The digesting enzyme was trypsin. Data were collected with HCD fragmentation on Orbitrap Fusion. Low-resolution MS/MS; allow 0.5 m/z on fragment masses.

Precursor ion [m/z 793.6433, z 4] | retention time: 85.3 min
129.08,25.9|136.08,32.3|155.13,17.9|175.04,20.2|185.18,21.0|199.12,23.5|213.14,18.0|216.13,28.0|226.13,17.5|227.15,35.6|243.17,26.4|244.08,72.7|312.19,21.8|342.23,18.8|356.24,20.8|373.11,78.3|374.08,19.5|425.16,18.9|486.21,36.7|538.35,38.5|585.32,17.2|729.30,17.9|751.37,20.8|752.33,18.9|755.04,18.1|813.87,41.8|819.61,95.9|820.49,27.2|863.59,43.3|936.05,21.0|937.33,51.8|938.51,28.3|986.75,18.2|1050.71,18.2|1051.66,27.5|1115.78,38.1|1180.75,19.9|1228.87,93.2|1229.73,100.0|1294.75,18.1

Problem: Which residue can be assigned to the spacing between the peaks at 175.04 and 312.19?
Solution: The gap comes to 137.15. The residue that fits is histidine (H), residue mass 137.06.

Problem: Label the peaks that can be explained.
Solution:
m/z 175.04: y1
m/z 312.19: y2
m/z 425.16: y3
m/z 213.14: y3++
m/z 538.35: y4
m/z 751.37: y6
m/z 937.33: y7
m/z 1115.78: y18++
m/z 1228.87: y20++
m/z 819.61: y20+++
m/z 244.08: b2
m/z 373.11: b3
m/z 486.21: b4
m/z 585.32: b5
m/z 226.13: b2-H2O
m/z 216.13: a2
m/z 136.08: Imm-Y
m/z 374.08: b3 iso1
m/z 938.51: y7 iso1

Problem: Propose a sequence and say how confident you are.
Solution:
  NEEIVMPEEQTGLVKENYMWNVLLHR | almost certain

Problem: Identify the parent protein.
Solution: Golgi-specific brefeldin A-resistance guanine nucleotide exchange factor 1 (gbf1.L, A0A8J1L5D9), residues 925 to 950; the same sequence is also encoded elsewhere (other genes: 3).

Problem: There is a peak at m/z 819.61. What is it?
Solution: m/z 819.61 is y20+++: the last 20 residues (PEEQTGLVKENYMWNVLLHR), charge 3+.